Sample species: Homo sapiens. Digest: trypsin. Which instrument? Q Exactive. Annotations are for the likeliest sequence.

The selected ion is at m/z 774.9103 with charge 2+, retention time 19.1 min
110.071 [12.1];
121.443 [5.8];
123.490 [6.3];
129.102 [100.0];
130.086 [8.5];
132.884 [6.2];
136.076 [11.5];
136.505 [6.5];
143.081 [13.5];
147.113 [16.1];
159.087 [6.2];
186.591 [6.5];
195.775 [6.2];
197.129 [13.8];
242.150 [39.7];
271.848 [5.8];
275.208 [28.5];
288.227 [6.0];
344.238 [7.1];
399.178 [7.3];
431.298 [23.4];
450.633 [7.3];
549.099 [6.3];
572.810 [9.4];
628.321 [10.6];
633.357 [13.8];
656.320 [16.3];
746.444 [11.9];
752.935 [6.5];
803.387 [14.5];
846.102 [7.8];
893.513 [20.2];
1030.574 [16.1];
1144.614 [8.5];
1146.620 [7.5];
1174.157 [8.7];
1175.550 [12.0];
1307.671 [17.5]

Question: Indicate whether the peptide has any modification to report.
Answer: Nope.

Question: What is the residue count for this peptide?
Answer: 14 amino acid residues.

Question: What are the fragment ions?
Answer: immonium H = 110.071, y1-H2O = 129.102, y1-NH3 = 130.086, immonium Y = 136.076, b2 = 143.081, y1 = 147.113, b3 = 242.150, y2 = 275.208, int(NHF) = 399.178, y4 = 431.298, y10 2+ = 572.810, a6 = 628.321, y6 = 633.357, b6 = 656.320, y7 = 746.444, b7 = 803.387, y8 = 893.513, y9 = 1030.574, y10 = 1144.614, b11 = 1175.550, y11 = 1307.671

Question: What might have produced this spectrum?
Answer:
* AAVYNHFISDGVKK	near certain

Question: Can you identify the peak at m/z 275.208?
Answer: It is y2 at m/z 275.208: the last 2 residues (KK), charge 1+.

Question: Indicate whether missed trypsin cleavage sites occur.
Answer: Missed cleavages: 1; C-terminal to K13.